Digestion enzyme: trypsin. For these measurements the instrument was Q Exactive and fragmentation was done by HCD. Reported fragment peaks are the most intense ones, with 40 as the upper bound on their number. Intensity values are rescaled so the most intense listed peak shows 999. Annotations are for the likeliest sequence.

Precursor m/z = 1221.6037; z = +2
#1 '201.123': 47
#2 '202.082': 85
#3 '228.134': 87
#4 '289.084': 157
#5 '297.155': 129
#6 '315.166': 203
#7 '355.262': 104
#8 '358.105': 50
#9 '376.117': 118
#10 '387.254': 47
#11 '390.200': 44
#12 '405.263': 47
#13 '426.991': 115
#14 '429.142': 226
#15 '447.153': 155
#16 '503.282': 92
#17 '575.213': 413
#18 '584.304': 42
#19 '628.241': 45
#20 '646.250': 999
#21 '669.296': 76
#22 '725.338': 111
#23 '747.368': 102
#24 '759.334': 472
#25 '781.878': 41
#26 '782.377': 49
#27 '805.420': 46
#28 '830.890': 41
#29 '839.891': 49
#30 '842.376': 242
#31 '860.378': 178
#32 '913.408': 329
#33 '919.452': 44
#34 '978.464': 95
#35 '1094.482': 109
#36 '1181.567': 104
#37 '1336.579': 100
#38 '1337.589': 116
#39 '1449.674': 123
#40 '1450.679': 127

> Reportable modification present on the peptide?
Yes, record an acetaldehyde adduct on the N-terminus and oxidation on M2.

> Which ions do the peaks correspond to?
390.200 is y4; 503.282 is y5; 289.084 is b2; 376.117 is b3; 447.153 is b4; 575.213 is b5; 646.250 is b6; 759.334 is b7; 860.378 is b8; 1094.482 is b10; 1336.579 is b12; 1449.674 is b13; 358.105 is b3-H2O; 429.142 is b4-H2O; 628.241 is b6-H2O; 842.376 is b8-H2O; 913.408 is b9-H2O; 201.123 is internal-SL; 202.082 is internal-NS; 228.134 is internal-IN; 297.155 is internal-INS-H2O; 315.166 is internal-INS; 1337.589 is b12 13C; 1450.679 is b13 13C

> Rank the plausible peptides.
[+26.0157]-DM[+15.9949]SAQALTAYNQLLDYVINSLG [90%]

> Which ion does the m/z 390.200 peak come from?
It is y4 at m/z 390.200: the last 4 residues (NSLG), charge 1+.

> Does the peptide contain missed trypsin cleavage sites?
No missed cleavages.

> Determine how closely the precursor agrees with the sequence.
The m/z should be 1221.5965 in theory, so the error is +5.9 ppm.